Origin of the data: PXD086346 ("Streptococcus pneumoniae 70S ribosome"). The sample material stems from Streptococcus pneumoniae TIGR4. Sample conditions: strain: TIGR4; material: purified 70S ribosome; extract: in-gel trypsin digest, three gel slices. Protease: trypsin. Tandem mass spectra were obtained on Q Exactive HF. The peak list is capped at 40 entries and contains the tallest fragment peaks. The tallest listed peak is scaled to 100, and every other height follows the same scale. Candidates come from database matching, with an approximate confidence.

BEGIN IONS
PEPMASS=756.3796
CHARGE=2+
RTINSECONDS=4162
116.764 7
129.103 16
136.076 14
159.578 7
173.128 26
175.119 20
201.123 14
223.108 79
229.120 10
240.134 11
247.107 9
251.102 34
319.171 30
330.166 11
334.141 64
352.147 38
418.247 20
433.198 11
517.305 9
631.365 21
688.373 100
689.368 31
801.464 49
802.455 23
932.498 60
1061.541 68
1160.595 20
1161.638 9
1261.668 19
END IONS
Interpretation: SYTVEMLGNVVGSR [0.99]
Mods: none | Elemental formula: C64H106N18O22S | Matched intensity: 83% | Cleavages seen: 10 of 13 | From protein: Aminopeptidase (pepC, A0A0H2UNE1) | Position in protein: 275-288 | Taxon: Streptococcus pneumoniae | Measured neutral mass: 1510.745 Da
Fragment annotation: 688.373: y(7)+, 223.108: a(2)+, 1061.541: y(10)+, 334.141: b(3)-H2O+, 932.498: y(9)+, 801.464: y(8)+, 352.147: b(3)+, 251.102: b(2)+, 319.171: y(3)+, 173.128: TV-CO internal, 175.119: y(1)+, 1160.595: y(11)+, 418.247: y(4)+, 1261.668: y(12)+, 136.076: Imm-Y, 201.123: TV internal, 330.166: TVE internal, 229.120: VE internal, 517.305: y(5)+